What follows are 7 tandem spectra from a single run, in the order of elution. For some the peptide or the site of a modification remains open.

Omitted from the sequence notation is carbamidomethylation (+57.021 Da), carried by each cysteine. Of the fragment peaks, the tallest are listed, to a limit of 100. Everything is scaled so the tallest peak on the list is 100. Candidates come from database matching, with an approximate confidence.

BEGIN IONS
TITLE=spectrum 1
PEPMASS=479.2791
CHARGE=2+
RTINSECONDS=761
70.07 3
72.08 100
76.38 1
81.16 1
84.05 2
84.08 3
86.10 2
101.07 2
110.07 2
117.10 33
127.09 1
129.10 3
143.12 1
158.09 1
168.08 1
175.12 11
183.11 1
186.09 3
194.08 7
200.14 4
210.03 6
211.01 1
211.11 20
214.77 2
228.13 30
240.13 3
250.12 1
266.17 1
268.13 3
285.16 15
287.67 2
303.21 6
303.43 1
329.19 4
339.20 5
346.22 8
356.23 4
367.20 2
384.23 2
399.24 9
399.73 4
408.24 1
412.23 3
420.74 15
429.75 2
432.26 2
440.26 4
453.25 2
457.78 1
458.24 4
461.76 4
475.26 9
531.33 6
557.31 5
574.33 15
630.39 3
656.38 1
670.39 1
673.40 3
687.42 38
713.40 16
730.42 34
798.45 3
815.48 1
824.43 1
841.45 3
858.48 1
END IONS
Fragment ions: V immonium at 72.08, E-H2O immonium at 84.05, Q immonium at 101.07, y1-NH3 at 158.09, y1 at 175.12, int QG at 186.09, a2 at 200.14, b2-NH3 at 211.11, b2 at 228.13, b3-NH3 at 268.13, b3 at 285.16, y4²⁺ at 287.67, y2-NH3 at 329.19, y2 at 346.22, a4 at 356.23, b4-NH3 at 367.20, b4 at 384.23, y7-H2O²⁺ at 420.74, y7²⁺ at 429.75, y3-NH3 at 458.24, y3 at 475.26, y4-NH3 at 557.31, y4 at 574.33, y5-NH3 at 656.38, y5 at 673.40, y6-NH3 at 713.40, y6 at 730.42, y7-NH3 at 841.45, y7 at 858.48
Matches:
#1 VQGVVEK[+43.0058]R, probability 0.90
PTMs: carbamylation on K7
Error: +3.5 ppm
Explained intensity: 65%
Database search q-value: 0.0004
Taxon: Candidatus Nitrospira

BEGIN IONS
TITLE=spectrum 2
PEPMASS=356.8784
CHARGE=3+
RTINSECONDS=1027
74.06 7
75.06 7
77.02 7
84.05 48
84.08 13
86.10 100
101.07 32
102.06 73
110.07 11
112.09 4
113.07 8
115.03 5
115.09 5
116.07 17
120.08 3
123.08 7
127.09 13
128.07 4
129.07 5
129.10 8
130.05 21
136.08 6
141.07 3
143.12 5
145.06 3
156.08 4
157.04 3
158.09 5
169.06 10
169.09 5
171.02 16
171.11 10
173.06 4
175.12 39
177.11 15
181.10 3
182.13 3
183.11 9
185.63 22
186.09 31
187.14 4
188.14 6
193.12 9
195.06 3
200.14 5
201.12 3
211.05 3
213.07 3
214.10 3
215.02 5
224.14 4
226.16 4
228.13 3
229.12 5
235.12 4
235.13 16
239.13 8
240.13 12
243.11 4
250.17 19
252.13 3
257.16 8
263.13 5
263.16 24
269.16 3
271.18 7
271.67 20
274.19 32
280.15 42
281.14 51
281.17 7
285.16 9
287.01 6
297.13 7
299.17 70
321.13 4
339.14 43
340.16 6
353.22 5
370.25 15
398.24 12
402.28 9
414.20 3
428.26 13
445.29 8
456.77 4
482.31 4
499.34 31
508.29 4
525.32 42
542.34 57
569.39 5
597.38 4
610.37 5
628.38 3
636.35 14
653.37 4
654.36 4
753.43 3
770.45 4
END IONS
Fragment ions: E-H2O immonium at 84.05, L/I immonium at 86.10, Q immonium at 101.07, E immonium at 102.06, R-NH3 immonium at 112.09, a2 at 143.12, y1-NH3 at 158.09, b2 at 171.11, y1 at 175.12, y2-NH3 at 257.16, y4-NH3²⁺ at 263.16, a3 at 271.18, y4²⁺ at 271.67, y2 at 274.19, int GQV at 285.16, b3 at 299.17, a4 at 370.25, b4 at 398.24, int GQVE at 414.20, y3-NH3 at 428.26, y3 at 445.29, y4-NH3 at 525.32, y4 at 542.34, y5-H2O at 653.37, y5-NH3 at 654.36, y6-NH3 at 753.43, y6 at 770.45
Matches:
#1 IGQVEPK[+43.0058]VR, probability 0.90
PTMs: carbamylation on K7
Error: +4.3 ppm
Explained intensity: 49%
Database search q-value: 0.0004
Taxon: Candidatus Nitrospira

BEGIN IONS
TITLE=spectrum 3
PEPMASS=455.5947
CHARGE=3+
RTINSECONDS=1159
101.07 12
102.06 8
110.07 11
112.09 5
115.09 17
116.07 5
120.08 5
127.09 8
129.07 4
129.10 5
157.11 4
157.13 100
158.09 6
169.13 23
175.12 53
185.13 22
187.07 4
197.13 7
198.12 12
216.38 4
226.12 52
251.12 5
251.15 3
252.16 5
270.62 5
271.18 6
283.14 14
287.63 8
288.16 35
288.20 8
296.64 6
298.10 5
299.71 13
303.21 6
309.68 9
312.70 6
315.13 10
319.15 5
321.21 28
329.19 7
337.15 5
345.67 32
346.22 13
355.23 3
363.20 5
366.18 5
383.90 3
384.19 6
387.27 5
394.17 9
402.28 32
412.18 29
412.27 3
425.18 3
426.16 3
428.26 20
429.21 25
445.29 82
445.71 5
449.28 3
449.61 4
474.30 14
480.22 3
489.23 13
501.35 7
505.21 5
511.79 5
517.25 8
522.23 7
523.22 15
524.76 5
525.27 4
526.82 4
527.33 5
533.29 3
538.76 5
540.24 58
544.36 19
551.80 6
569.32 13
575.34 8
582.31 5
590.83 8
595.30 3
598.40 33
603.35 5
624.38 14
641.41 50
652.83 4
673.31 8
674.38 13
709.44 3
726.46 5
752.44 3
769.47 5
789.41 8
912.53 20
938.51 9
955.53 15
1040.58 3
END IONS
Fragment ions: Q immonium at 101.07, E immonium at 102.06, R-NH3 immonium at 112.09, y1-H2O at 157.11, a2 at 157.13, y1-NH3 at 158.09, y1 at 175.12, b2 at 185.13, int PQG at 283.14, y5-NH3²⁺ at 312.70, int QGE at 315.13, y5²⁺ at 321.21, y2-NH3 at 329.19, y2 at 346.22, int PQGE at 412.18, y3-NH3 at 428.26, y3 at 445.29, y4-NH3 at 527.33, y9-H2O²⁺ at 533.29, int PQGEQ at 540.24, y4 at 544.36, y10-NH3²⁺ at 582.31, y10²⁺ at 590.83, y5-NH3 at 624.38, y5 at 641.41, y6-NH3 at 752.44, y6 at 769.47, y8-NH3 at 938.51, y8 at 955.53
Matches:
#1 AIPQGEQPVVK[+43.0058]R, probability 0.90
PTMs: carbamylation on K11
Error: +3.7 ppm
Explained intensity: 48%
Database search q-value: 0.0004
Taxon: Candidatus Nitrospira

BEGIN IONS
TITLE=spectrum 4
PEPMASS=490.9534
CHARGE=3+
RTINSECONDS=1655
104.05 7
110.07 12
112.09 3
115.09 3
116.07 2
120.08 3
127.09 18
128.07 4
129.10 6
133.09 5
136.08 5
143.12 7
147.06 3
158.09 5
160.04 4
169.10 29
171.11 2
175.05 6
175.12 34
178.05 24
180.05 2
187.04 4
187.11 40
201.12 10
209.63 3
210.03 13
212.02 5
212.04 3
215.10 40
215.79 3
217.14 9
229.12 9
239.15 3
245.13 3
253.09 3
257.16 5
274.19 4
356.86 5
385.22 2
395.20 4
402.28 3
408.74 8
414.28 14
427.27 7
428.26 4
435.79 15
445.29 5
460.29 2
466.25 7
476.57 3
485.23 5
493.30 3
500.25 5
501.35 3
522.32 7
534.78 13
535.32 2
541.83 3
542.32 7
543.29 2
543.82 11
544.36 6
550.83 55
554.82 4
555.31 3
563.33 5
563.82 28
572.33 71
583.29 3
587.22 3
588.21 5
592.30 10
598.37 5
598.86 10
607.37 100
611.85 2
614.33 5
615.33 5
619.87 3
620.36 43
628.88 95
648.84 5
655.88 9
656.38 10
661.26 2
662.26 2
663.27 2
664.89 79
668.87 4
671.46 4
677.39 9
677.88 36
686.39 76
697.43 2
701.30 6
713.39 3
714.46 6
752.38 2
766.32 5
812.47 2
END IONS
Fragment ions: R-NH3 immonium at 112.09, int LG-CO at 143.12, y1-NH3 at 158.09, int LG at 171.11, y1 at 175.12, a2 at 187.11, int DL-CO at 201.12, b2 at 215.10, int DL at 229.12, y2-NH3 at 257.16, y2 at 274.19, y7-NH3²⁺ at 427.27, y3-NH3 at 428.26, y7²⁺ at 435.79, y3 at 445.29, y8²⁺ at 493.30, y9²⁺ at 543.82, y10-H2O²⁺ at 563.33, y10-NH3²⁺ at 563.82, y10²⁺ at 572.33, y11-H2O²⁺ at 619.87, y11-NH3²⁺ at 620.36, y11²⁺ at 628.88, y12-H2O²⁺ at 677.39, y12-NH3²⁺ at 677.88, y12²⁺ at 686.39, y6-NH3 at 697.43, y6 at 714.46
Matches:
#1 VDLGTDRGIVK[+43.0058]VR, probability 0.90
PTMs: carbamylation on K11
Error: +4.7 ppm
Explained intensity: 48%
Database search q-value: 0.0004
Taxon: Candidatus Nitrospira

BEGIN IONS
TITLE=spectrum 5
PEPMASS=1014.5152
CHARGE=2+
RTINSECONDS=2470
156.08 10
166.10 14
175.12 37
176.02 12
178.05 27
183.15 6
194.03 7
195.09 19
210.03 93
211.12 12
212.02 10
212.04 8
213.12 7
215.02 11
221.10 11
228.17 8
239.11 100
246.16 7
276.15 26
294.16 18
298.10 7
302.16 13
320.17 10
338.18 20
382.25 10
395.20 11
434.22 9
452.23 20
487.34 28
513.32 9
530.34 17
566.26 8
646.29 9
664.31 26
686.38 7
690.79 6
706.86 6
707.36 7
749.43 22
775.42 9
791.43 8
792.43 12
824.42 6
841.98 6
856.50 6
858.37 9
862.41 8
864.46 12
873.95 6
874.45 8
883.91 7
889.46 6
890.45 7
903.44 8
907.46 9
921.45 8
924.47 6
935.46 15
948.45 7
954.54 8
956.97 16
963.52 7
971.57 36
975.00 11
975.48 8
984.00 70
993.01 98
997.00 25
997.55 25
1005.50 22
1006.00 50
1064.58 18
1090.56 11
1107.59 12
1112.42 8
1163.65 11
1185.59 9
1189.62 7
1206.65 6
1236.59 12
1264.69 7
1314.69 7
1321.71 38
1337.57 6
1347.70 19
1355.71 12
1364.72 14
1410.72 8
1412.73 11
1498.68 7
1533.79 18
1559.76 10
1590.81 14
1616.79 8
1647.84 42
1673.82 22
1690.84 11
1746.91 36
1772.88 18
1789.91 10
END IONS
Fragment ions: y1 at 175.12, a2 at 211.12, b2-H2O at 221.10, b2 at 239.11, y2 at 246.16, b3-H2O at 320.17, b3 at 338.18, b4 at 395.20, b5-H2O at 434.22, b5 at 452.23, y4-NH3 at 513.32, y4 at 530.34, b7-H2O at 646.29, b7 at 664.31, y6-NH3 at 775.42, y6 at 792.43, b10-H2O at 903.44, y7 at 907.46, b10 at 921.45, parent-H2O²⁺ at 1005.50, parent-NH3²⁺ at 1006.00, y9-NH3 at 1090.56, y9 at 1107.59, y10-NH3 at 1189.62, y10 at 1206.65, b13 at 1236.59, y12-NH3 at 1347.70, y12 at 1364.72, b15 at 1498.68, y14-NH3 at 1559.76, y15-NH3 at 1616.79, y16-NH3 at 1673.82, y16 at 1690.84, y17-NH3 at 1772.88, y17 at 1789.91
Matches:
#1 HTVGGPDGTVTVDFDK[+43.0058]LAR, probability 0.80
#2 something unlisted, probability 0.20

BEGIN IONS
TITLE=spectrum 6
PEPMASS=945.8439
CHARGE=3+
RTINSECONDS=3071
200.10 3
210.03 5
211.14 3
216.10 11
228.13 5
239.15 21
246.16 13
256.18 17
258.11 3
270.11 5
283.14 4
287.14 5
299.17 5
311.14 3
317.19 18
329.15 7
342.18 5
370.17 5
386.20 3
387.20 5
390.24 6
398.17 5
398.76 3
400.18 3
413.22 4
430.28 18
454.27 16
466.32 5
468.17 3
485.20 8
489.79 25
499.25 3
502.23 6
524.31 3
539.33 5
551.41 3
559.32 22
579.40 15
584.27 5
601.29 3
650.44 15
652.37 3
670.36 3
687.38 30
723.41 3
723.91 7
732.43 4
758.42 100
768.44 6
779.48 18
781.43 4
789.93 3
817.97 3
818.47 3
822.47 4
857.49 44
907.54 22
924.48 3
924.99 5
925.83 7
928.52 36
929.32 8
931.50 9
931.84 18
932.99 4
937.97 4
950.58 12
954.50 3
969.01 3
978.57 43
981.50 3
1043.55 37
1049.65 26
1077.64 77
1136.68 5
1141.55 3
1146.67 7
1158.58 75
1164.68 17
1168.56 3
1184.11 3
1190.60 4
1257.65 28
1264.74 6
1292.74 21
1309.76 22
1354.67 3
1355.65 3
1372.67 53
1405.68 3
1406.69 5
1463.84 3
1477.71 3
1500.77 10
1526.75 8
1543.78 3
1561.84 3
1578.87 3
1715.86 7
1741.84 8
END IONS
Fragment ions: int QA at 200.10, int PL at 211.14, int SQ at 216.10, b2-NH3 at 239.15, y2 at 246.16, b2 at 256.18, int EQ at 258.11, int K[+43.0058]D at 287.14, int QAV at 299.17, int AEQ-H2O at 311.14, y3 at 317.19, int AEQ at 329.15, int K[+43.0058]DV at 386.20, int SQK[+43.0058] at 387.20, b7²⁺ at 390.24, int AEQA at 400.18, y4 at 430.28, b8²⁺ at 454.27, b4 at 466.32, b9²⁺ at 489.79, int SQK[+43.0058]D at 502.23, int PLLAE at 524.31, b10²⁺ at 539.33, a5 at 551.41, y5 at 559.32, b5 at 579.40, b6 at 650.44, int PLLAEQ at 652.37, y6-NH3 at 670.36, y6 at 687.38, b13-H2O²⁺ at 723.41, b13-NH3²⁺ at 723.91, b13²⁺ at 732.43, y7 at 758.42, b7 at 779.48, b14-NH3²⁺ at 781.43, b14²⁺ at 789.93, y8 at 857.49, b8 at 907.54, y9 at 928.52, a9 at 950.58, b17²⁺ at 954.50, b9 at 978.57, b18-NH3²⁺ at 981.50, y10 at 1043.55, a10 at 1049.65, b10 at 1077.64, a11 at 1136.68, y11-NH3 at 1141.55, b11-H2O at 1146.67, y11 at 1158.58, b11 at 1164.68, y12 at 1257.65, a12 at 1264.74, b12 at 1292.74, y13-H2O at 1354.67, y13-NH3 at 1355.65, y13 at 1372.67, b13 at 1463.84, y14-NH3 at 1526.75, y14 at 1543.78, b14-NH3 at 1561.84, b14 at 1578.87, y16-NH3 at 1741.84
Matches:
#1 VRPLLAEQAVSQK[+43.0058]DVDDAVAQELAAR, probability 0.90
PTMs: carbamylation on K13
Error: +7.5 ppm
Explained intensity: 83%
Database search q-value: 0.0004
Taxon: Candidatus Nitrospira

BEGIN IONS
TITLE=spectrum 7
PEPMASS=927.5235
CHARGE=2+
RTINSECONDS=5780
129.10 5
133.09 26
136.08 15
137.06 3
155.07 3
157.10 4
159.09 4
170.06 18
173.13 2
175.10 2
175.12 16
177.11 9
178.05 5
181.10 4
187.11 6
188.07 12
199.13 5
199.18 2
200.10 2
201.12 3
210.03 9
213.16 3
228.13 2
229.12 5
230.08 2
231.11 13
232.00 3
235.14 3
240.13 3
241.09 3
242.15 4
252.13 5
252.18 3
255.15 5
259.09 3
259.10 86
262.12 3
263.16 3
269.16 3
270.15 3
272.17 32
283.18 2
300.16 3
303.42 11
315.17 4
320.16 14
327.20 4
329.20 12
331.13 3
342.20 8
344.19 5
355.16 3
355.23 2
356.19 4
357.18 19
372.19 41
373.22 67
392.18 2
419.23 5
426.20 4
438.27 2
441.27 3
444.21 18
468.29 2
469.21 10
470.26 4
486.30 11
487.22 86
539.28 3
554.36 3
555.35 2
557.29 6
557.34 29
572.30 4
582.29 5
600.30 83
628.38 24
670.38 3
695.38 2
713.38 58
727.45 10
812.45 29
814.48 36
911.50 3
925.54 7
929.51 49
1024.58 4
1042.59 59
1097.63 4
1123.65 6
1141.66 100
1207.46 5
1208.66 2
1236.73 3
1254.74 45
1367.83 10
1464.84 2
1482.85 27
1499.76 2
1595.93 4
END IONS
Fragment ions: b2-H2O at 170.06, y1 at 175.12, int SV at 187.11, b2 at 188.07, int ID-CO at 201.12, int IV at 213.16, int ID at 229.12, a3 at 231.11, b3-H2O at 241.09, int GAI at 242.15, y2-NH3 at 255.15, b3 at 259.10, y2 at 272.17, int AID at 300.16, int IDL at 342.20, a4 at 344.19, int VAAL at 355.23, y3-NH3 at 356.19, int GAID at 357.18, b4 at 372.19, y3 at 373.22, int DLIV at 441.27, y4-H2O at 468.29, b5-H2O at 469.21, y4 at 486.30, b5 at 487.22, y5 at 557.34, a6 at 572.30, b6-H2O at 582.29, b6 at 600.30, y6 at 628.38, b7-H2O at 695.38, b7 at 713.38, y7 at 727.45, b8 at 812.45, y8 at 814.48, y9-H2O at 911.50, b9 at 925.54, y9 at 929.51, y10-H2O at 1024.58, y10 at 1042.59, y11-H2O at 1123.65, y11 at 1141.66, b12-H2O at 1208.66, y12-H2O at 1236.73, y12 at 1254.74, y13 at 1367.83, y14-H2O at 1464.84, y14 at 1482.85, y15 at 1595.93
Matches:
#1 [+43.0058]-SGAIDLIVIDSVAALTPR, probability 0.90
PTMs: carbamylation on the N-terminus
Error: +3.6 ppm
Explained intensity: 81%
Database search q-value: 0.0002
Taxon: Candidatus Nitrospira

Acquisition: Sample origin: Candidatus Nitrospira inopinata. Peptides were produced with trypsin as the protease. Measured on Q Exactive HF (HCD).